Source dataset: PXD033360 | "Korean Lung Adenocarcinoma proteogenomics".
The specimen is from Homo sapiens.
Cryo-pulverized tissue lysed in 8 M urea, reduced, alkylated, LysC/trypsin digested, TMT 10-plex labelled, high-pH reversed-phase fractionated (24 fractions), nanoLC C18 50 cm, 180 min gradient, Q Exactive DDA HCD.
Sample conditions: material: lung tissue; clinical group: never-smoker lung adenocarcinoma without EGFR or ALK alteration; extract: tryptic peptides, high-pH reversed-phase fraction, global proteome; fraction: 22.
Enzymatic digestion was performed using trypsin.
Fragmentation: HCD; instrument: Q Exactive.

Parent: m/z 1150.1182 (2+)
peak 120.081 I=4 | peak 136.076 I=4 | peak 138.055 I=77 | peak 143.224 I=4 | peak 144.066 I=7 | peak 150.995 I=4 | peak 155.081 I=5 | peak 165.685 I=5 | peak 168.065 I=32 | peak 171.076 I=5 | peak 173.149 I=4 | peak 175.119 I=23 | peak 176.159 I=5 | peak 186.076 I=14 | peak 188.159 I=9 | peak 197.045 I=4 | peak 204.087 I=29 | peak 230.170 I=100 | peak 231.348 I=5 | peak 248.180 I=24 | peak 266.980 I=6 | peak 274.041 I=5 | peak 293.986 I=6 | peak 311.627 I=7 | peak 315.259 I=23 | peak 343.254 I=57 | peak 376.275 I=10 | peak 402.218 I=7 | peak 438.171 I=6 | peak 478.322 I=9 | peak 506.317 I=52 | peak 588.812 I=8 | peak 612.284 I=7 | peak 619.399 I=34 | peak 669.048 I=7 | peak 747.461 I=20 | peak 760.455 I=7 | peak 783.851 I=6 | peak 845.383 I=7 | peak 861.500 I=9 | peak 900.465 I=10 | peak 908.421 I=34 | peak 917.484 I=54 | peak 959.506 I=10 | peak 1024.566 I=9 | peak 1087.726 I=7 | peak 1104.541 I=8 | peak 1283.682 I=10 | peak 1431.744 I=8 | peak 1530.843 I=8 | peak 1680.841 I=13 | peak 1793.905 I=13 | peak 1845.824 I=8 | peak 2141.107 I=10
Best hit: [TMT6plex]-LYIQNYTSAVPGTC[Carbamidomethyl]LTIR
Assignment confidence: confident, 99%
Alternative assignments: nothing close
Modified residues: a TMT 6/10/11-plex tag on the N-terminus and carbamidomethylation on C14
Elemental formula: C100[13C]4H168N25[15N]O30S
Monoisotopic mass: 2298.2245 Da
Precursor mass error: -1.2 ppm
Explained intensity: 51%
Cleavages seen: 9 of 17
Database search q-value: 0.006
Protein: Sorting nexin-27 (SNX27, Q96L92)
Taxon: Homo sapiens
Fragment ions: y1 (175.119) | y8 (917.484) | y15 (1680.841) | y16 (1793.905) | b1 (343.254) | b2 (506.317) | b3 (619.399) | b4 (747.461) | b5 (861.500) | b6 (1024.566) | b9 (1283.682) | y8-NH3 (900.465) | a1 (315.259) | a2 (478.322) | immonium Y (136.076) | tag ion (230.170)